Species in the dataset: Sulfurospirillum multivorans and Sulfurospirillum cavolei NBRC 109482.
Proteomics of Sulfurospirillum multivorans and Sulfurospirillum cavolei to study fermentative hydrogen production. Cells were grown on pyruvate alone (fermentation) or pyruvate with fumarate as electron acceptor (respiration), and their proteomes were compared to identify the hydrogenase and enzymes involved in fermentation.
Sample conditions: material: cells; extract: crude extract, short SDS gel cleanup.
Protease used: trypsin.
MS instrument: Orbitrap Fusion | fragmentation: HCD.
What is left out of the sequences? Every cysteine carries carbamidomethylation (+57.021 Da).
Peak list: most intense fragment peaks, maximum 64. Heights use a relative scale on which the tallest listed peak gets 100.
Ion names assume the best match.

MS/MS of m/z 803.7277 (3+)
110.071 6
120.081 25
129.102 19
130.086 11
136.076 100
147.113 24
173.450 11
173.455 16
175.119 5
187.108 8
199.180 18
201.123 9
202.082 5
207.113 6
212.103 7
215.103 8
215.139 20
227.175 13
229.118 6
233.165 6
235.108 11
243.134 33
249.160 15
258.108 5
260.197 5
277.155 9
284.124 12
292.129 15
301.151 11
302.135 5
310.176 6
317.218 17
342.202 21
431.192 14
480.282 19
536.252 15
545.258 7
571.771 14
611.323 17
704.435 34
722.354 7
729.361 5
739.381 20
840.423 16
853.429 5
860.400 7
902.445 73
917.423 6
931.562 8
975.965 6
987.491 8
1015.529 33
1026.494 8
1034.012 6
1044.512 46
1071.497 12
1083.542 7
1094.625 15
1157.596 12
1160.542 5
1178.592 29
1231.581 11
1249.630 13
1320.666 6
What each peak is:
immonium Y 136.076
y7 902.445
y8 1015.529
y9 1178.592
y1 147.113
b3 342.202
y6 739.381
y1-H2O 129.102
y4 480.282
a2 199.180
y5 611.323
y3 317.218
internal-YL-CO 249.160
internal-YQ 292.129
internal-LYQM 536.252
y10 1249.630
b2 227.175
b11-H2O 1071.497
internal-GATA 301.151
b13 1231.581
internal-AY 235.108
y1-NH3 130.086
internal-LD-CO 201.123
internal-YL 277.155
b8 860.400
y6-NH3 722.354
internal-AY-CO 207.113
b9 917.423
internal-LD 229.118
y11 1320.666
y2 260.197
b7 729.361
b12 1160.542
Peptide call: ILDLGCGMGATAAYLYQMYGIK
Certainty: almost certain
Could also be: none close
Mods: only the fixed ones
Formula: C108H169N25O31S3
Monoisotopic mass: 2408.1578 Da
Matched intensity: 60%
Cleavages seen: 16 of 21
Source protein: Methyltransferase (SMUL_2098, A0AA86DYL3)
Location: 40-61
Observed mass: 2408.161 Da
Likely co-fragmented peptide: DVSFIGFGTFSTATR (2+, m/z 803.40): y1 175.119, b2 215.103, b3 302.135, y8 840.423, y9 987.491, y10 1044.512, y11 1157.596